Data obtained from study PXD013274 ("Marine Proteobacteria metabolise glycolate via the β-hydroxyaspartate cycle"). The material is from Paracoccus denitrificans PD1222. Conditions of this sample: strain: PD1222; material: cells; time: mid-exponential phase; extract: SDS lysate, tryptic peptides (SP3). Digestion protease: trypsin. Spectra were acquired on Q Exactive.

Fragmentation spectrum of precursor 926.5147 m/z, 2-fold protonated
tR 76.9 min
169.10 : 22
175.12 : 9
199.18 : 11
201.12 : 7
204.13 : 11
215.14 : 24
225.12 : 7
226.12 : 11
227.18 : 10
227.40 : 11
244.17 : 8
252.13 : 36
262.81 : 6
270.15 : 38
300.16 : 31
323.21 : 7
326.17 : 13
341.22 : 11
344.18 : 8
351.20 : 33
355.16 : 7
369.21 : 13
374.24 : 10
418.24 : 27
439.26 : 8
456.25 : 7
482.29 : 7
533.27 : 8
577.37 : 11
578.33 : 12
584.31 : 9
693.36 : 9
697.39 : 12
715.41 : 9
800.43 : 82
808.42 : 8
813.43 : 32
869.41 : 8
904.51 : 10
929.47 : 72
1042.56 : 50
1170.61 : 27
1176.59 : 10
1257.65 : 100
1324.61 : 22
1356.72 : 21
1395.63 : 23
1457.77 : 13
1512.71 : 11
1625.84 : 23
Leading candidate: ILPATVSQIEPVADAATR
Certainty: confident
Modified residues: none
Chemical formula: C81H138N22O27
Cleavages seen: 11 of 17
Species: Paracoccus denitrificans
Observed mass: 1851.015 Da
Order not fixed by the main ion series: P3-A4, P11-A13, A15-T17
Marked peaks: 175.12 y1, 418.24 y4, 533.27 y5, 800.43 y8, 929.47 y9, 1042.56 y10, 1170.61 y11, 1257.65 y12, 1356.72 y13, 1457.77 y14, 1625.84 y16, 813.43 y16++, 227.18 b2, 577.37 b6-H2O, 199.18 a2, 169.10 internal PA, 201.12 internal TV, 252.13 internal PAT-H2O, 270.15 internal PAT, 326.17 internal EPV, 369.21 internal PATV, 439.26 internal IEPV, 456.25 internal PATVS, 584.31 internal PATVSQ